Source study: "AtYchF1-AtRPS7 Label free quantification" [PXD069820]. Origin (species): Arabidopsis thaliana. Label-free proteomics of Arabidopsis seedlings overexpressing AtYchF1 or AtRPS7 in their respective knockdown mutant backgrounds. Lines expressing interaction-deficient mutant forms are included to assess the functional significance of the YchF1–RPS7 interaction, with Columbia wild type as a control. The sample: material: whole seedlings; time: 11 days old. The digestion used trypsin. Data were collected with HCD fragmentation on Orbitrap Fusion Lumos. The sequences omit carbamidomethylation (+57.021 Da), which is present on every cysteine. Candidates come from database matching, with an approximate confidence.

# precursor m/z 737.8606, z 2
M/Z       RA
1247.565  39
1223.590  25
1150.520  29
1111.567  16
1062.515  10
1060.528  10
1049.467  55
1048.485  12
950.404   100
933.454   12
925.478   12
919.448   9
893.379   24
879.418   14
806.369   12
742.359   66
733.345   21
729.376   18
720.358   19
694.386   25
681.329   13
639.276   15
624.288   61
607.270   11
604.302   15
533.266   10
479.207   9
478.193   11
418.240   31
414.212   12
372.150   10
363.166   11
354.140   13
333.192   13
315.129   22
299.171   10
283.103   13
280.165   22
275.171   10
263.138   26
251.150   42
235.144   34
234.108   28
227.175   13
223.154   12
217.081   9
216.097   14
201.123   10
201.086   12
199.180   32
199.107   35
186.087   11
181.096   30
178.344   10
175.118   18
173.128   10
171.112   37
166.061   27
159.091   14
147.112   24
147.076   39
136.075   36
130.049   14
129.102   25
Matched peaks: 130.05 y1-NH3 | 147.08 y1 | 216.10 y2-H2O | 217.08 y2-NH3 | 234.11 y2 | 283.10 b3-H2O | 354.14 b4-H2O | 372.15 b4 | 479.21 y5 | 607.27 y7 | 639.28 b7-NH3 | 925.48 b10 | 1223.59 b14-H2O
Ranked matches: {"EGNAQGVLVGAASSSQ": 0.90}
Modifications: none
Elemental formula: C59H99N19O25
Matched intensity: 15%
Bonds covered: 6 of 15
Organism: Arabidopsis thaliana